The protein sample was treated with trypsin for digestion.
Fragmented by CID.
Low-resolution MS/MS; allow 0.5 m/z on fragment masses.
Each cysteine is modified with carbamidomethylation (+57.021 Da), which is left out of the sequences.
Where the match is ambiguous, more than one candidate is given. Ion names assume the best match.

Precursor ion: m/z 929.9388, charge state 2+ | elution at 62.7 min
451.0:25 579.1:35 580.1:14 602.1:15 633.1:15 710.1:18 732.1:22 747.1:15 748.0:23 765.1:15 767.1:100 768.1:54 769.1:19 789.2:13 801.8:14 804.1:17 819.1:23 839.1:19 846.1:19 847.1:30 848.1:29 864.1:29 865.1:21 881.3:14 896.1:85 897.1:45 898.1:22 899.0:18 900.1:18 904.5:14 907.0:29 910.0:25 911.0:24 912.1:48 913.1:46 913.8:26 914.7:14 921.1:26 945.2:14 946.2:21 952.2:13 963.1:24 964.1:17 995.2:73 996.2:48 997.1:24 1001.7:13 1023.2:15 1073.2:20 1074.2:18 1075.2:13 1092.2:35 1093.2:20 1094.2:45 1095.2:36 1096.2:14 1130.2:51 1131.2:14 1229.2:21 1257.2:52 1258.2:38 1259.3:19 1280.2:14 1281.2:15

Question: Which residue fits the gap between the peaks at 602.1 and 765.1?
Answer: The interval measures 163.0 and matches tyrosine (Y), residue mass 163.1.

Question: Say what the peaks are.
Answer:
451.0	y3 +FER
579.1	y4 +Q
710.1	y5 +M
767.1	y6 +G
896.1	y7 +E
995.2	y8 +V
1094.2	y9 +V
1257.2	y10 +Y
602.1	b6
765.1	b7 +Y
864.1	b8 +V
963.1	b9 +V
1092.2	b10 +E
1280.2	b12 +GM
747.1	b7-H2O
748.0	b7-NH3
846.1	b8-H2O
945.2	b9-H2O
946.2	b9-NH3
580.1	y4 M+1
768.1	y6 M+1
897.1	y7 M+1
964.1	b9 M+1
996.2	y8 M+1
1093.2	b10 M+1
1095.2	y9 M+1
1258.2	y10 M+1

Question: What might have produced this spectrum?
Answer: SAENSLYVVEGMQFER
Conf.: very strong, 99%

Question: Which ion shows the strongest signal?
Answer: Ion y6 is the peak at m/z 767.1: the last 6 residues (GMQFER), charge 1+.

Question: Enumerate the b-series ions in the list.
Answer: b6, b7, b8, b9, b10 and b12.

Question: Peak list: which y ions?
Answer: y3, y4, y5, y6, y7, y8, y9 and y10.